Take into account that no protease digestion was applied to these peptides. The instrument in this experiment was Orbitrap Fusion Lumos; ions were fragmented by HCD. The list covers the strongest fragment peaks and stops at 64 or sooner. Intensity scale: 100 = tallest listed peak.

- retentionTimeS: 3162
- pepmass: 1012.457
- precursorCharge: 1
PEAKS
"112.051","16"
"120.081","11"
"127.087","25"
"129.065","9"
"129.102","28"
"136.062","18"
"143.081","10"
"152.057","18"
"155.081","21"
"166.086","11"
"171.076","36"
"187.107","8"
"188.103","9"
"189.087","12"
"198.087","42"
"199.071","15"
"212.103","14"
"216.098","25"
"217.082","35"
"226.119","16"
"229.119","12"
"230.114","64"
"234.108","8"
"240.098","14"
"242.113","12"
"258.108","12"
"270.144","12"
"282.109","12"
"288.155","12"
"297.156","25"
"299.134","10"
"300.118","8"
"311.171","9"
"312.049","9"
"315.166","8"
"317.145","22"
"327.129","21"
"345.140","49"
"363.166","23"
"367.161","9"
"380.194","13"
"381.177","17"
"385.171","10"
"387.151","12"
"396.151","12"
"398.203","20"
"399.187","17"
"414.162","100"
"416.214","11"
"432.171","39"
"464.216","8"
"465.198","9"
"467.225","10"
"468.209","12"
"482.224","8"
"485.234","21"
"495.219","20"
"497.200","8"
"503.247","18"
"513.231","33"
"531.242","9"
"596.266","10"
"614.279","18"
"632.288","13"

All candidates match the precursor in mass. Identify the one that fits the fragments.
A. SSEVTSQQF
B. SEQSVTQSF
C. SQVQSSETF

Result: B, SEQSVTQSF.

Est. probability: 99%
Assigned peaks: imm. F (120.081), y1 (166.086), a2 (189.087), b2 (217.082), int. SVT-H2O (270.144), int. SVT (288.155), int. QSV-H2O (297.156), int. QSV (315.166), a3 (317.145), b3 (345.140), y3-H2O (363.166), y3 (381.177), b4-H2O (414.162), int. QSVT (416.214), b4 (432.171), y4-H2O (464.216), y4-NH3 (465.198), y4 (482.224), a5 (503.247), b5-H2O (513.231), b5 (531.242), b6-H2O (614.279), b6 (632.288)